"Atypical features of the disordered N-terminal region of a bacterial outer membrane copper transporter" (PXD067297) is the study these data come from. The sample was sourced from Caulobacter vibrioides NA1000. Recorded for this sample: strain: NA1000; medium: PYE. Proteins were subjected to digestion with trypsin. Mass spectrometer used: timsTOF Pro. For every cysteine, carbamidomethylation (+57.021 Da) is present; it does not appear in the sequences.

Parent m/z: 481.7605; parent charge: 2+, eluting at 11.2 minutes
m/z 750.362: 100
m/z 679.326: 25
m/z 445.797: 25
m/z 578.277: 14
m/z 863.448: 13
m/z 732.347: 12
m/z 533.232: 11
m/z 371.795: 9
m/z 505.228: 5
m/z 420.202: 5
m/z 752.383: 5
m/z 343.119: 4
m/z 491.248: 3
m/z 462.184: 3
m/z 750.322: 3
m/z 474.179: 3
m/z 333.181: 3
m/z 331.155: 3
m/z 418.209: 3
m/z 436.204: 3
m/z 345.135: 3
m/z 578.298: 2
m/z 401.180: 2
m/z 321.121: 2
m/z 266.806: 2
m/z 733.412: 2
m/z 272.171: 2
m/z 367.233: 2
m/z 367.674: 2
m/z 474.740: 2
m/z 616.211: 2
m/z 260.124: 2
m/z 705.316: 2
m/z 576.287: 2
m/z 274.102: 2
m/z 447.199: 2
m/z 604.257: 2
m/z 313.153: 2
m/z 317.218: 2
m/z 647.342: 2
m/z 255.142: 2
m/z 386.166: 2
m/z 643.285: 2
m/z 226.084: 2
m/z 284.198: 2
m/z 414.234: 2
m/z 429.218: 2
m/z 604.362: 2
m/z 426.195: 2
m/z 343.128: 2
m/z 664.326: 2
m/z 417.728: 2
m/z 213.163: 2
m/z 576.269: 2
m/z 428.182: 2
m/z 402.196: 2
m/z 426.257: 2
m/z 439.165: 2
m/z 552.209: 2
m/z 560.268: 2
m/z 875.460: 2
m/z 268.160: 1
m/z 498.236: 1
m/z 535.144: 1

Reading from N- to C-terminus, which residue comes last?
Residue: lysine (K).

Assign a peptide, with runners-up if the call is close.
VIATSASDAK
Confidence in the match: 99%

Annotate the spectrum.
[(213.16, "b2"), (260.12, "int. ATS"), (274.10, "int. ASD"), (284.20, "b3"), (331.16, "y7-H2O^2"), (333.18, "y3"), (367.23, "b4-H2O"), (402.20, "y4-H2O"), (420.20, "y4"), (491.25, "y5"), (560.27, "y6-H2O"), (578.28, "y6"), (679.33, "y7"), (732.35, "y8-H2O"), (750.36, "y8"), (863.45, "y9")]

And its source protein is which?
Quinone oxidoreductase (CCNA_00809, A0A0H3C6C3), residues 174 to 183.

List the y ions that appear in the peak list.
y3, y4, y5, y6, y7, y8 and y9.

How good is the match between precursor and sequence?
Theory gives m/z 481.7613; the error is then -1.6 ppm.

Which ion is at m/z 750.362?
You are looking at y8 at m/z 750.362, which corresponds to the last 8 residues (ATSASDAK), charge 1+.